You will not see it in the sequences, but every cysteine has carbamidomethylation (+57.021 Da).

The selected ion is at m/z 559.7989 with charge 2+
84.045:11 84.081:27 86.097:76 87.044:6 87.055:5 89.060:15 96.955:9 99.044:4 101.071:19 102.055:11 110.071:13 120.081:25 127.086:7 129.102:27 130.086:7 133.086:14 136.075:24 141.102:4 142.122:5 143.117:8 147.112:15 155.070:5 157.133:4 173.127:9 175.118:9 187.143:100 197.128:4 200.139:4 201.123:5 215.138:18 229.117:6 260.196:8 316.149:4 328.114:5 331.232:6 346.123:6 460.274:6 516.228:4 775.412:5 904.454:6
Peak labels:
y1 +K: 147.11
y2 +L: 260.20
y3 +A: 331.23
y4 +E: 460.27
y7 +SEV: 775.41
y8 +E: 904.45
b2 +TL: 215.14
y1-H2O: 129.10
y1-NH3: 130.09
b2-H2O: 197.13
a2: 187.14
int EV-CO: 201.12
int EV: 229.12
int SEV: 316.15
int ESE-H2O: 328.11
int ESE: 346.12
imm(E-H2O): 84.05
imm(K-NH3): 84.08
imm(L/I): 86.10
imm(E): 102.06
Candidate: TLESEVEALK, high
Modifications: none
Formula: C48H83N11O19
Monoisotopic mass: 1117.5867 Da
Error: -3.1 ppm
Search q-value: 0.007
Stretches of unproven order: T1-L2, S4-V6

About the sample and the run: The peptides result from digestion with trypsin. Peptides were fragmented with HCD.